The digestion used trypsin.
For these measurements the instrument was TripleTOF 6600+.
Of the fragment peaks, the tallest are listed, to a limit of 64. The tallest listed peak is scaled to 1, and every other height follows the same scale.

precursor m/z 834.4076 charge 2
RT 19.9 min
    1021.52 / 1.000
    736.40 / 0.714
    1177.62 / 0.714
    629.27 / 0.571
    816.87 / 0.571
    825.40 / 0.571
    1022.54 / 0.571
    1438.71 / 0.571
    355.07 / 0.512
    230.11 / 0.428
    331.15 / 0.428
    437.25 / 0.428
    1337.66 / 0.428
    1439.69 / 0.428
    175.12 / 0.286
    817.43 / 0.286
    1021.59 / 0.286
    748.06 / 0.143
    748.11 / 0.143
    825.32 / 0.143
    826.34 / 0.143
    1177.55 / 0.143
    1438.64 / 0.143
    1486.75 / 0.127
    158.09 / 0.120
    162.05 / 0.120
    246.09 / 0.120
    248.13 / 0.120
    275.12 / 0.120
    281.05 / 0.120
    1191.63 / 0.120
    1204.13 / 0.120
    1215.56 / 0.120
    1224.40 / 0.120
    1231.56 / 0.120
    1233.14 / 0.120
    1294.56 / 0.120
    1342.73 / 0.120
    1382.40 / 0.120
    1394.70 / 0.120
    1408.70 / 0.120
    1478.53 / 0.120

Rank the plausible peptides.
TQTC[Carbamidomethyl]GVGEVGEIYVR
Estimated confidence: confident
Other possibilities: -

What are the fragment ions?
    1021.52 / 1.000 y9
    736.40 / 0.714 y6
    1177.62 / 0.714 y11
    629.27 / 0.571 b6-H2O
    816.87 / 0.571 none
    825.40 / 0.571 prec-H2O^2
    1022.54 / 0.571 none
    1438.71 / 0.571 y13
    355.07 / 0.512 none
    230.11 / 0.428 b2
    331.15 / 0.428 b3
    437.25 / 0.428 y3
    1337.66 / 0.428 y12
    1439.69 / 0.428 none
    175.12 / 0.286 y1
    817.43 / 0.286 none
    1021.59 / 0.286 none
    748.06 / 0.143 none
    748.11 / 0.143 none
    825.32 / 0.143 none
    826.34 / 0.143 none
    1177.55 / 0.143 none
    1438.64 / 0.143 none
    1486.75 / 0.127 none
    158.09 / 0.120 y1-NH3
    162.05 / 0.120 none
    246.09 / 0.120 none
    248.13 / 0.120 none
    275.12 / 0.120 none
    281.05 / 0.120 none
    1191.63 / 0.120 none
    1204.13 / 0.120 none
    1215.56 / 0.120 none
    1224.40 / 0.120 none
    1231.56 / 0.120 b12
    1233.14 / 0.120 none
    1294.56 / 0.120 none
    1342.73 / 0.120 none
    1382.40 / 0.120 none
    1394.70 / 0.120 none
    1408.70 / 0.120 none
    1478.53 / 0.120 none

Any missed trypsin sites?
No.

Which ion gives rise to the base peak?
m/z: 1021.52 | Ion: y9 | Description: the last 9 residues (GEVGEIYVR), charge 1+

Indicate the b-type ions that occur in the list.
b2, b3 and b12.